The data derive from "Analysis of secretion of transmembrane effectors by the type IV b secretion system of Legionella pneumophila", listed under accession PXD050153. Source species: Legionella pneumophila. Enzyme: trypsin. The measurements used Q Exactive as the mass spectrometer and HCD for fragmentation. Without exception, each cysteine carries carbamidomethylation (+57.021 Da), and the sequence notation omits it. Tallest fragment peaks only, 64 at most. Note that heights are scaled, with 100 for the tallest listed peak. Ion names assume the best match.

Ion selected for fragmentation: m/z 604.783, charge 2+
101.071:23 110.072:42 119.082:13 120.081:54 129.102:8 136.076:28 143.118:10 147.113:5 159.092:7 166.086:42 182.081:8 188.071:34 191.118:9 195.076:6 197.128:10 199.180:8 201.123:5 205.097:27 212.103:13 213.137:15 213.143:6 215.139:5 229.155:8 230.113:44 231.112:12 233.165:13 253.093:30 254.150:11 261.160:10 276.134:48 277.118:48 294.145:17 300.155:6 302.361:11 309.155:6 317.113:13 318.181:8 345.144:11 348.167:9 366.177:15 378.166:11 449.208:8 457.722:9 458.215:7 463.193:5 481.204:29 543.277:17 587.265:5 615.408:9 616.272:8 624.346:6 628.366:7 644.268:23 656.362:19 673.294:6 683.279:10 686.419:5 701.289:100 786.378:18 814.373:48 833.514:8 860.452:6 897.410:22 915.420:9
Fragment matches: 166.09 (y1); 294.15 (y2); 253.09 (b2); 366.18 (b3); 481.20 (b4); 644.27 (b5); 701.29 (b6); 814.37 (b7); 915.42 (b8); 458.22 (b8 2+); 276.13 (y2-H2O); 277.12 (y2-NH3); 378.17 (y3-NH3); 348.17 (b3-H2O); 463.19 (b4-H2O); 683.28 (b6-H2O); 897.41 (b8-H2O); 449.21 (b8-H2O 2+); 616.27 (a5); 673.29 (a6); 786.38 (a7); 197.13 (internal LT-H2O); 212.10 (internal TQ-H2O); 215.14 (internal LT); 230.11 (internal TQ); 101.07 (immonium Q); 110.07 (immonium H); 120.08 (immonium F); 136.08 (immonium Y)
Match: HDIDYGLTQF (99%)
Modifications: none | Calculated mass: 1207.5510 Da | Backbone bonds with an ion: 8 of 9 | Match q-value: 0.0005 | Source protein: UPF0422 protein lpg2959 (lpg2959, Q5ZRC3) | Position in protein: 489-498 | Taxon: Legionella pneumophila | Measured neutral mass: 1207.551 Da | Peptide ends: one end was not made by the enzyme | Order not shown by the fragments: H1-D2